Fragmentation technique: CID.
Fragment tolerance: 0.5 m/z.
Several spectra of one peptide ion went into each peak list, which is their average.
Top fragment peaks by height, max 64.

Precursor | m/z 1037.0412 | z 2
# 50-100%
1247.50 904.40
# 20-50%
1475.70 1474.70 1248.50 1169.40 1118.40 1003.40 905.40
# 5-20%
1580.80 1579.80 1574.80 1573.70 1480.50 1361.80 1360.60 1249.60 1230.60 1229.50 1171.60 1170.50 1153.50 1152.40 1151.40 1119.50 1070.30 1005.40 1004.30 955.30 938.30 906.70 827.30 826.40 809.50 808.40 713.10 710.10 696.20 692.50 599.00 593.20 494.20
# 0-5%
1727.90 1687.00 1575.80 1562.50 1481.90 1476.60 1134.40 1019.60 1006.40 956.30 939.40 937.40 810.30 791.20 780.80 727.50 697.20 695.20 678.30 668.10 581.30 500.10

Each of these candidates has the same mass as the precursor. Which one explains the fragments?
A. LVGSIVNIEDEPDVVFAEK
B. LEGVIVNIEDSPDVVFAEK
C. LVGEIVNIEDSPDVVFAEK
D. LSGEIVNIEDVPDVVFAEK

Select D (LSGEIVNIEDVPDVVFAEK). Totals of matched b and y ions: 8 for A, 7 for B, 7 for C and 21 for D.

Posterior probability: 99%
Ions assigned: y4 at 494.20, b5 at 500.10, b6-H2O at 581.30, y5 at 593.20, b7-H2O at 695.20, b7-NH3 at 696.20, b7-NH3 13C at 697.20, b8-H2O at 808.40, b8 at 826.40, b8 13C at 827.30, y8 at 904.40, y8 13C at 905.40, b9-H2O at 937.40, b9-NH3 at 938.30, b9-NH3 13C at 939.40, b9 at 955.30, b9 13C at 956.30, y9 at 1003.40, y9 13C at 1004.30, b10 at 1070.30, y10 at 1118.40, y10 13C at 1119.50, b11-H2O at 1151.40, b11-NH3 at 1152.40, b11-NH3 13C at 1153.50, b11 at 1169.40, b11 13C at 1170.50, y11-H2O at 1229.50, y11-H2O 13C at 1230.60, y11 at 1247.50, y11 13C at 1248.50, y12 at 1360.60, y13 at 1474.70, y13 13C at 1475.70, b14 at 1480.50, y14 at 1573.70, y14 13C at 1574.80, b15 at 1579.80, b15 13C at 1580.80